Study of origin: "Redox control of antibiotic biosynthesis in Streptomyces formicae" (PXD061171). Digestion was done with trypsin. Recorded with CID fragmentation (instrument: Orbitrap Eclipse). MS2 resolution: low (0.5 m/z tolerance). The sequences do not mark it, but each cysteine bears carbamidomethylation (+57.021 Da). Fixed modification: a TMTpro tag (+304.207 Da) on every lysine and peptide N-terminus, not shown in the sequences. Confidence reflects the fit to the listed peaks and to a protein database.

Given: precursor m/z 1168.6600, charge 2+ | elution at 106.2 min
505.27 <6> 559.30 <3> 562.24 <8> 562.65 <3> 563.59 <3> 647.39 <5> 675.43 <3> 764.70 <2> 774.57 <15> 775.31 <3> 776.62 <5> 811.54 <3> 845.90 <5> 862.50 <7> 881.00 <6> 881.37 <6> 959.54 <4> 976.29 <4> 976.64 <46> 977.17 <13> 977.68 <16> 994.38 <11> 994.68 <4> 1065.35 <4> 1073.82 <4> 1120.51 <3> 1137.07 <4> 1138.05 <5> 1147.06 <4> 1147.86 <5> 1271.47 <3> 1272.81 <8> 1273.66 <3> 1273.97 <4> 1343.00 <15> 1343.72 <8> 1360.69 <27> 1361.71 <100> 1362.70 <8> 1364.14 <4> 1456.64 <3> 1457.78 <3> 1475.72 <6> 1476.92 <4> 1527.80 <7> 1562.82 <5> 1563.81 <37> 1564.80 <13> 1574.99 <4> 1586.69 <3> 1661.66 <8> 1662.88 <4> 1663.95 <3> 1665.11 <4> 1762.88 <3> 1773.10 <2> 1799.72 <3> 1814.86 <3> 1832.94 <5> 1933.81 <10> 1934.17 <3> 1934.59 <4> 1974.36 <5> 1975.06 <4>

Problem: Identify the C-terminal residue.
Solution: Arginine (R).

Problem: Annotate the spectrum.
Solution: y(9) = 881.37, y(10) +L = 994.38, y(14) = 1360.69, y(15) +D = 1475.72, y(16) +S = 1562.82, y(17) +V = 1661.66, b(3) +VTG = 562.24, b(4) +L = 675.43, b(5) +V = 774.57, b(7) +SD = 976.64, b(11) = 1343.00, y(6)-NH3 = 559.30, y(14)-NH3 = 1343.72, y(15)-H2O = 1457.78, y(19)-NH3 = 1814.86, y(15) iso1 = 1476.92

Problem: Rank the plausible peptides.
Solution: VTGLVSDPVVALAYAAAATSR
Estimated confidence: confident, 99%
Could also be: none

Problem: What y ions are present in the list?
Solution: y9, y10, y14, y15, y16 and y17.

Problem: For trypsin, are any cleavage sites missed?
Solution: No.